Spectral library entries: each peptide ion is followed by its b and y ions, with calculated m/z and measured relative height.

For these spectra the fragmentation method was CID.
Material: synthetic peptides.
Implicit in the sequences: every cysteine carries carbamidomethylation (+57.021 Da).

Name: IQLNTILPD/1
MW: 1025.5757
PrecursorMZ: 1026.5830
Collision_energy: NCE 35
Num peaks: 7
355.234 1 b3
469.277 3 b4
570.325 7 b5
683.409 49 b6
785.440 4 y7
796.493 100 b7
893.545 6 b8

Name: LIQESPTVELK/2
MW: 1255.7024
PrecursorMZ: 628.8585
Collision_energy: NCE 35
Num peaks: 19
227.175 6 b2
260.197 4 y2
343.708 4 y6++
355.234 11 b3
387.224 2 y7++
389.239 10 y3
484.277 10 b4
488.308 2 y4
515.774 100 y9++
571.309 10 b5
572.316 11 y10++
589.356 2 y5
686.408 27 y6
773.440 29 y7
868.477 4 b8
902.483 35 y8
997.520 4 b9
1030.542 35 y9
1110.604 4 b10

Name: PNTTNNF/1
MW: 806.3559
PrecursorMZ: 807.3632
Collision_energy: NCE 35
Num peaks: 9
280.129 4 y2
313.151 27 b3
394.172 12 y3
414.198 24 b4
495.220 16 y4
528.241 49 b5
596.267 36 y5
642.284 100 b6
710.310 19 y6

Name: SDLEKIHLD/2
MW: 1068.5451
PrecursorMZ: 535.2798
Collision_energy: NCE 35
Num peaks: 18
203.066 7 b2
247.129 20 y2
313.187 1 y5++
316.150 9 b3
377.708 2 y6++
384.188 21 y3
412.219 42 b7++
434.250 100 y7++
445.193 16 b4
468.761 58 b8++
491.764 15 y8++
497.272 22 y4
573.288 4 b5
625.367 46 y5
686.372 19 b6
754.409 41 y6
823.431 59 b7
867.493 17 y7

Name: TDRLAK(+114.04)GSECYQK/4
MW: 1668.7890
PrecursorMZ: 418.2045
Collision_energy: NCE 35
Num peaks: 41
147.113 13 y1
187.095 4 b3++
217.082 9 b2
219.621 5 y3++
243.637 14 b4++
267.152 4 b6+++
275.171 12 y2
279.156 11 b5++
286.159 6 b7+++
299.636 43 y4++
315.170 5 b8+++
358.184 42 b9+++
364.158 40 y5++
371.838 16 y8+++
373.183 14 b3
395.517 36 y9+++
400.225 97 b6++
407.674 18 y6++
411.528 69 b10+++
428.735 9 b7++
433.212 12 y10+++
436.184 22 y7++
438.235 100 y3
465.882 16 b11+++
472.251 17 b8++
485.245 58 y11+++
486.267 19 b4
508.568 19 b12+++
523.588 79 y12+++
536.773 36 b9++
557.304 97 b5
592.772 27 y9++
598.265 47 y4
616.788 21 b10++
649.314 12 y10++
698.320 12 b11++
727.308 6 y5
799.442 3 b6
814.340 3 y6
856.464 1 b7
871.361 3 y7